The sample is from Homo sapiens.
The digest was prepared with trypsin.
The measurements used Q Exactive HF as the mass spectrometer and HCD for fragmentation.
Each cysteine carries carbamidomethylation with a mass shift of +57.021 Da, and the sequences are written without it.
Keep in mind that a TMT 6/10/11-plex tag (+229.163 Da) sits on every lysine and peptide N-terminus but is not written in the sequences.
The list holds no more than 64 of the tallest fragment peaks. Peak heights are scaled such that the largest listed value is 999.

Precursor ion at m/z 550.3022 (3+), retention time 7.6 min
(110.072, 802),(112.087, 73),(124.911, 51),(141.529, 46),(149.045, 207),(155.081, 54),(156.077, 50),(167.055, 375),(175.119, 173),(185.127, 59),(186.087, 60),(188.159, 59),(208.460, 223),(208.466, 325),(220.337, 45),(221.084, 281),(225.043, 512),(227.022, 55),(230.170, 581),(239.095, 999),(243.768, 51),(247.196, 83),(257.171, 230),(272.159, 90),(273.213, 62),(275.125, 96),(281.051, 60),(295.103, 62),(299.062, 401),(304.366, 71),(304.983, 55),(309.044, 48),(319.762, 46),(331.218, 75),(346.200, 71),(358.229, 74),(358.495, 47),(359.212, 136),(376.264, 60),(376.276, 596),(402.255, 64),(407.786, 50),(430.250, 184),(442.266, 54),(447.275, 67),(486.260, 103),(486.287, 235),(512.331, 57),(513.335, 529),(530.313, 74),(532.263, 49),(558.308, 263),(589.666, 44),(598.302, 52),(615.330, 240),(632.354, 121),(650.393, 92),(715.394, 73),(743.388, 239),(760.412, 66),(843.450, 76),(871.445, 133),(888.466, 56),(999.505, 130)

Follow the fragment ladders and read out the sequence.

The neutral mass calculated from the precursor m/z 550.3022 and charge 3+ is 1647.885 Da.

y series, C-terminal end first, starting from the mass of water plus a proton (19.018):
y1 376.276: +357.258 = K(+229.16)
y2 513.335: +137.059 = H
y3 650.393: +137.058 = H
MH+ minus the last y ion: 998.50 = an unresolved gap

b series, read from the N-terminus, starting from a proton (1.007):
b1 359.212: +358.205 = E with the terminal +229.16
b2 430.250: +71.038 = A
b3 558.308: +128.058 = Q
b4 615.330: +57.022 = G
b5 743.388: +128.058 = Q
b6 871.445: +128.057 = Q
b7 999.505: +128.060 = Q
Delta mass, final b ion to full peptide (MH+ minus water): 631.38 = an unresolved gap

matched_peptide = EAQGQQQHHK; calculated_mass = 1647.885 Da.

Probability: 99%
Explained peaks: 110.072 imm H | 230.170 cleaved tag | 257.171 y(2)²⁺ | 331.218 a(1) | 359.212 b(1) | 376.276 y(1) | 402.255 a(2) | 430.250 b(2) | 513.335 y(2) | 530.313 a(3) | 558.308 b(3) | 598.302 b(4)-NH3 | 615.330 b(4) | 650.393 y(3) | 715.394 a(5) | 743.388 b(5) | 843.450 a(6) | 871.445 b(6) | 999.505 b(7)